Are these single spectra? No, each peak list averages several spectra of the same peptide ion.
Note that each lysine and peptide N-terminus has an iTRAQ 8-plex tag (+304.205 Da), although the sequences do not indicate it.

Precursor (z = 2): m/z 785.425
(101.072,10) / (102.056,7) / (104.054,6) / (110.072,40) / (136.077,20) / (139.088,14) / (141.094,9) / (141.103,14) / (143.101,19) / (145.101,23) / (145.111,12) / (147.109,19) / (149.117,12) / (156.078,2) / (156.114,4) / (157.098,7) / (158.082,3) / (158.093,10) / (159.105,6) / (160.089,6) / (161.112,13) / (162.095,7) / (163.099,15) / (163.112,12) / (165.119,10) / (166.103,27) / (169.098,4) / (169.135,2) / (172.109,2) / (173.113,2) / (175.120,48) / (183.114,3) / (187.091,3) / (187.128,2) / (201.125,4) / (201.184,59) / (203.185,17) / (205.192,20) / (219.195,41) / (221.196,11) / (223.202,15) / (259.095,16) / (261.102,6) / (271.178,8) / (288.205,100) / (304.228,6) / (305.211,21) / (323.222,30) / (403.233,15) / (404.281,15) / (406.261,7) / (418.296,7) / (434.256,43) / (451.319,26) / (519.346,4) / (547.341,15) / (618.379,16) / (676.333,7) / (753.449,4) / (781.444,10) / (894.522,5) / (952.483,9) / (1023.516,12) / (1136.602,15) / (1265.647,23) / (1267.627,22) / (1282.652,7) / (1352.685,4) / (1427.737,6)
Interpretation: ELAYLSADDLR
Match probability: 99%
Calculated monoisotopic mass: 1568.8353 Da
Share of listed intensity explained: 38%
Bond coverage: 8 of 10
Protein: Chromosome partition protein MukB (mukB, P22523)
Marked peaks: 175.120 y1 +R; 288.205 y2 +L; 403.233 y3 +D; 676.333 y6 +SAD; 952.483 y8 +YL; 1023.516 y9 +A; 1136.602 y10 +L; 434.256 b1 +E; 547.341 b2 +L; 618.379 b3 +A; 781.444 b4 +Y; 894.522 b5 +L; 1282.652 b9; 158.093 y1-NH3; 271.178 y2-NH3; 406.261 a1; 519.346 a2; 753.449 a4; 102.056 immonium E; 136.077 immonium Y; 305.211 tag ion

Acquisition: The origin of the sample is Escherichia coli. Fragment ions were generated by HCD.